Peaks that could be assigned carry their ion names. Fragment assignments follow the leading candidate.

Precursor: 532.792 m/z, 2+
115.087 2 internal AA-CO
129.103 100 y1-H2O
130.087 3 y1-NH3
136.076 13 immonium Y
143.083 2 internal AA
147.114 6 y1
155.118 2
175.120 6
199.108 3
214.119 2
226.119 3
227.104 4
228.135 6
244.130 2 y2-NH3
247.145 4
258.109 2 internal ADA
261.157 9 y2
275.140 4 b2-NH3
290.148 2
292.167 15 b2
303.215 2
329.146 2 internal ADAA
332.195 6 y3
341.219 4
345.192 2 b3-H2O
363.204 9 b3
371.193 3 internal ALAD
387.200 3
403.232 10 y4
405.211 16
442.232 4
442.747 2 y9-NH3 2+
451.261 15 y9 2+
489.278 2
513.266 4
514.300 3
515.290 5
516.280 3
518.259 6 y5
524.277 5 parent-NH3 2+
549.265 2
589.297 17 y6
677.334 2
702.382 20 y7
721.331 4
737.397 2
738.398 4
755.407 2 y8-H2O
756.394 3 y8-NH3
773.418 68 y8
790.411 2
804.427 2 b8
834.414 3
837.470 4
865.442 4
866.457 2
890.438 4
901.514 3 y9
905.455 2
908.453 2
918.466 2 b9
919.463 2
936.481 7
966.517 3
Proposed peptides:
1) YKALADAANK: 99%
Modifications: none
Calculated mass: 1063.5662 Da
Share of listed intensity explained: 73%
Protein match: CO dehydrogenase flavoprotein C-terminal domain (DEACI_1595, A0A8S0WFD6)
Taxon: Acididesulfobacillus acetoxydans
Stretches of unproven order: none

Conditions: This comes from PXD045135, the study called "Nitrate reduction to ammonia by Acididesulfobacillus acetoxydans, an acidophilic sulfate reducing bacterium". Sample organism: Acididesulfobacillus acetoxydans. Sample details: strain: DSM 29876; material: cells; medium: anoxic basal medium with glycerol and yeast extract; time: mid-exponential phase; treatment: nitrate as electron acceptor (20 mM nitrate). The proteins had been digested by trypsin. The instrument was Orbitrap Exploris 480, and the fragmentation method was HCD.